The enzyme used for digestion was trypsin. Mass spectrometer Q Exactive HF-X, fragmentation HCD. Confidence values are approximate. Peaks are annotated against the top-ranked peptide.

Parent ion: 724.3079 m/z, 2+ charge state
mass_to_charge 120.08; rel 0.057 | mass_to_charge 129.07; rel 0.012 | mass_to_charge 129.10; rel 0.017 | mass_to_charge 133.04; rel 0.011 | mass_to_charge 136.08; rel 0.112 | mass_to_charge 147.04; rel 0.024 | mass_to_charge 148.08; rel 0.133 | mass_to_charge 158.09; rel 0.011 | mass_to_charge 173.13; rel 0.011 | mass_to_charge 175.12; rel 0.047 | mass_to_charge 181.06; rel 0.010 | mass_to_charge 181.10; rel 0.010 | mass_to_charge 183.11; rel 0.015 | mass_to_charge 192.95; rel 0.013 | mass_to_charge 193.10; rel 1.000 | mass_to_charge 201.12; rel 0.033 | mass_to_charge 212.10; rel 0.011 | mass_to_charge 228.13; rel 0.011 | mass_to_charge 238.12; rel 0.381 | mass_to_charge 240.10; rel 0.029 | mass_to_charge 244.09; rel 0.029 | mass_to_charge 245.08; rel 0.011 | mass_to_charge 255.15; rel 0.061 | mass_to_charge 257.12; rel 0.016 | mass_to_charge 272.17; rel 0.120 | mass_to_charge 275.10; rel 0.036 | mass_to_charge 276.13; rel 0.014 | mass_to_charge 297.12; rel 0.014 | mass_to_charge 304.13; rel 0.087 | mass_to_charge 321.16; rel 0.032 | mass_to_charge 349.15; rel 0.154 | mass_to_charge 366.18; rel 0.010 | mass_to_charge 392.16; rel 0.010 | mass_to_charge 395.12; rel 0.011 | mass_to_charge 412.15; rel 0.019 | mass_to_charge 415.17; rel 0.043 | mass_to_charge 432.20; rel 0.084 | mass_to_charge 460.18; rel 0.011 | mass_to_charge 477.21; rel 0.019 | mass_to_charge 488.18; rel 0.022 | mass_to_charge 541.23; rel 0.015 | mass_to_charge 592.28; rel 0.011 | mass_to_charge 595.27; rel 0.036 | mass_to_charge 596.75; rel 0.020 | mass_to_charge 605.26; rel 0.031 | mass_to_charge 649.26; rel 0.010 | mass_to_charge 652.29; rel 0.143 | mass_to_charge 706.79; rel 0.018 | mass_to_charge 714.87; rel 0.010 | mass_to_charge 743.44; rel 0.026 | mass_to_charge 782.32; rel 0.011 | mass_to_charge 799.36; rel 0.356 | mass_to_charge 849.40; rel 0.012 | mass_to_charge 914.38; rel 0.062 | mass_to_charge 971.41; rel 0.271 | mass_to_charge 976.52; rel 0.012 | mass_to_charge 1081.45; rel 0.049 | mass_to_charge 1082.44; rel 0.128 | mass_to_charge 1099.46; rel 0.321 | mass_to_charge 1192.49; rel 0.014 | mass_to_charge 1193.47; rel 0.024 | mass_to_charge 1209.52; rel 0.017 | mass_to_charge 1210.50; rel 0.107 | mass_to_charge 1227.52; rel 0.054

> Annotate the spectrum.
- 175.12: y1 +R
- 272.17: y2 +P
- 432.20: y3 +C[Carbamidomethyl]
- 595.27: y4 +Y
- 652.29: y5 +G
- 799.36: y6 +F
- 914.38: y7 +D
- 971.41: y8 +G
- 1099.46: y9 +Q
- 1227.52: y10 +Q
- 349.15: b2 +[Carbamidomethyl]-YQ
- 477.21: b3 +Q
- 649.26: b5 +GD
- 158.09: y1-NH3
- 255.15: y2-NH3
- 415.17: y3-NH3
- 782.32: y6-NH3
- 1081.45: y9-H2O
- 1082.44: y9-NH3
- 541.23: y9-H2O++
- 1209.52: y10-H2O
- 1210.50: y10-NH3
- 605.26: y10-H2O++
- 460.18: b3-NH3
- 193.10: a1
- 321.16: a2
- 257.12: internal QQ
- 120.08: immonium F
- 133.04: immonium C(cam)
- 136.08: immonium Y

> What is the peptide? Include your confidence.
* [Carbamidomethyl]-YQQGDFGYC[Carbamidomethyl]PR 85%

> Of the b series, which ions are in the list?
b2, b3 and b5.

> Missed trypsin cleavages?
There are none.